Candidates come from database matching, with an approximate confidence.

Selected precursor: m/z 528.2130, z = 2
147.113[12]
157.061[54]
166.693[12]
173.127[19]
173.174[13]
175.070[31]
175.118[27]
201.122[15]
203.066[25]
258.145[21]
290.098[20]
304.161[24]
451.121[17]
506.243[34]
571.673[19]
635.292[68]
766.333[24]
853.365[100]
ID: SDSMETEEK, probability 99%
Modifications: none; Formula: C40H66N10O21S; Monoisotopic mass: 1054.4125 Da; Matched intensity: 63%; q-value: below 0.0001; Source protein: 26S proteasome non-ATPase regulatory subunit 1 (PSMD1, Q99460); Peptide ends: one end was not made by the enzyme; Residues whose order the peaks leave open: S1-D2, T6-E8
Annotated peaks:
147.113[12] y1
157.061[54] ?
166.693[12] ?
173.127[19] ?
173.174[13] ?
175.070[31] a2
175.118[27] ?
201.122[15] ?
203.066[25] b2
258.145[21] y2-H2O
290.098[20] b3
304.161[24] ?
451.121[17] ?
506.243[34] y4
571.673[19] ?
635.292[68] y5
766.333[24] y6
853.365[100] y7

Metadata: Taxonomy: Homo sapiens. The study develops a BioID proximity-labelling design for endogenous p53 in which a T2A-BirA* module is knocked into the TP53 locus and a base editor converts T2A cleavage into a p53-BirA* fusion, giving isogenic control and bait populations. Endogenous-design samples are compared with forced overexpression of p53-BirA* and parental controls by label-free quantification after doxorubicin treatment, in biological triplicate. The sample: strain: HCT116; material: cells; treatment: doxorubicin and biotin; dose: doxorubicin 1 µM; biotin 50 µM; time: 24 h; medium: McCoy's 5A with dialyzed FBS; extract: streptavidin enrichment of biotinylated proteins. Proteins were cut into peptides with trypsin. Note that the instrument was Q Exactive. These are deconvoluted peaks, so an ion of higher charge, the precursor included, can appear at its 1+ m/z.